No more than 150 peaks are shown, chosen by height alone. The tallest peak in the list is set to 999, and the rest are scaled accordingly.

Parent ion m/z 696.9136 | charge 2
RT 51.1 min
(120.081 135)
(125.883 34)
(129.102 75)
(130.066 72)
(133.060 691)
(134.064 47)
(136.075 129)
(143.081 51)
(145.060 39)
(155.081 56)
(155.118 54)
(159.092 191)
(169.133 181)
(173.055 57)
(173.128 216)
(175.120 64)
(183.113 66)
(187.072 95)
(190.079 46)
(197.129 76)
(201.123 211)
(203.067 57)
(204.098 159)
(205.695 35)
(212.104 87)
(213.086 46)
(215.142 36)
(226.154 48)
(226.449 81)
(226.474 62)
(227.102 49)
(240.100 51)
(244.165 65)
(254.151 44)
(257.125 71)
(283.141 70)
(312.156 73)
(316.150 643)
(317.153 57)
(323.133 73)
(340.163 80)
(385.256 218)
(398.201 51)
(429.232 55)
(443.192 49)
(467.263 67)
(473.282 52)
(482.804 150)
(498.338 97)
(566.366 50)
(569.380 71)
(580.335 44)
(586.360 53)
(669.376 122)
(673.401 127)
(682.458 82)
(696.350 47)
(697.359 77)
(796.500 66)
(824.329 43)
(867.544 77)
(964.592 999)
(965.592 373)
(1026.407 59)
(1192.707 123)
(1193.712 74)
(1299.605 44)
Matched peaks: a2 (173.128), y1 (175.120), b2-H2O (183.113), b2 (201.123), int. PAN (283.141), b3 (316.150), b3 isotope (317.153), y3 (385.256), b4 (429.232), int. PANLA (467.263), y9++ (482.804), y4 (498.338), y5 (569.380), y6 (682.458), y7 (796.500), y8 (867.544), y9 (964.592), y9 isotope (965.592), y11 (1192.707), y11 isotope (1193.712)
Possible sequences: {"SLDLPANLAIPLR": "secure"}
Elemental formula: C63H109N17O18 | Calculated mass: 1391.8136 Da | Intensity explained: 49% | Cleavages seen: 10 of 12 | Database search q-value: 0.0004 | Order not shown by the fragments: S1-L2, P11-L12

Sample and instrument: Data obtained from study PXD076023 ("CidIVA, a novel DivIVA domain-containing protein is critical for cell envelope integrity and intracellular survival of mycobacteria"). Conditions of this sample: organism: Mycobacterium smegmatis; material: cell lysate immunoprecipitate; treatment: anti-FLAG pull-down; time: 12 h growth. The enzyme used for digestion was trypsin. The instrument in this experiment was orbitrap; ions were fragmented by HCD.